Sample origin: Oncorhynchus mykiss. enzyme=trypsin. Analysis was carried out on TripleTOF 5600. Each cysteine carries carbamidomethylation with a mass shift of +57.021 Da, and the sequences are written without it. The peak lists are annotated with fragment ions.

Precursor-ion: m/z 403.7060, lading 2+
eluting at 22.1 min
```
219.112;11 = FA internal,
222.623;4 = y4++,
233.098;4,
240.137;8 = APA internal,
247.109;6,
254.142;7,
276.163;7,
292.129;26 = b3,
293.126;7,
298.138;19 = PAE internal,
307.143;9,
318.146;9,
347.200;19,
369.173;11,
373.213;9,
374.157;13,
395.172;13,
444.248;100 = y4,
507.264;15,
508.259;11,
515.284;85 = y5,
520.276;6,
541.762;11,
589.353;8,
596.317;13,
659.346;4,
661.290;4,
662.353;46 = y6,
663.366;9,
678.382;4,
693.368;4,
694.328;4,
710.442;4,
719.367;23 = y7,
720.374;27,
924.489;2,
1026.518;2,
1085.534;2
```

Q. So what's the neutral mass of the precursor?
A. In daltons, 805.397, from (m/z − 1.00728) × 2.

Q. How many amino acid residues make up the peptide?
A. Its length is 8 residues.

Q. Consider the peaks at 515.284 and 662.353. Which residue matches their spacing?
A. The residue matching the gap of 147.069 is phenylalanine (F), residue mass 147.068.

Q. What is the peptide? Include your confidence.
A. SGFAPAEK
Match confidence: confident, 98%

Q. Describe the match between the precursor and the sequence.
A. Referenced to the computed m/z of 403.7058, the error is +0.5 ppm.

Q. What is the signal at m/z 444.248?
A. At m/z 444.248 the ion is y4, which denotes the last 4 residues (PAEK), charge 1+.